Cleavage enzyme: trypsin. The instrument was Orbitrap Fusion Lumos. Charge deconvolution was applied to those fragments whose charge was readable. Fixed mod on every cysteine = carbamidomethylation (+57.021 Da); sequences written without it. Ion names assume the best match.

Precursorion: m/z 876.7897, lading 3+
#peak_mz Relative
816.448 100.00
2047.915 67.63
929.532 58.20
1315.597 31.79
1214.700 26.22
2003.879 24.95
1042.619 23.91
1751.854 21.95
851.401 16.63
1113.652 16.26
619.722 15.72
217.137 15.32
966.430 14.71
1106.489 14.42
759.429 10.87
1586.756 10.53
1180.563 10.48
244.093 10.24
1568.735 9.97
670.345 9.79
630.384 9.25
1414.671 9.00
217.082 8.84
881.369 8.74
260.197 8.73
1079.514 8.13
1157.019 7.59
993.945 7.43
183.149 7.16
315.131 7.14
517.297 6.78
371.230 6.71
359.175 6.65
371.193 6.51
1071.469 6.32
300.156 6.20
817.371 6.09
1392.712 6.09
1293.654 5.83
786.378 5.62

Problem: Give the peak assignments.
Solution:
- 260.197: y2
- 517.297: y4
- 630.384: y5
- 759.429: y6
- 816.448: y7
- 929.532: y8
- 1042.619: y9
- 1113.652: y10
- 1214.700: y11
- 359.175: b3
- 786.378: b7
- 1315.597: b12
- 1414.671: b13
- 1586.756: b15
- 371.230: y3-NH3
- 1568.735: b15-H2O
- 217.137: a2
- 244.093: int NE
- 300.156: int LGE
- 315.131: int NEA
- 371.193: int LEQ

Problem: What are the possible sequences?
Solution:
- LMNEANLGDKNDVTAILGELEQIK, 99%

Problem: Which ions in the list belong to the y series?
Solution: y2, y4, y5, y6, y7, y8, y9, y10 and y11.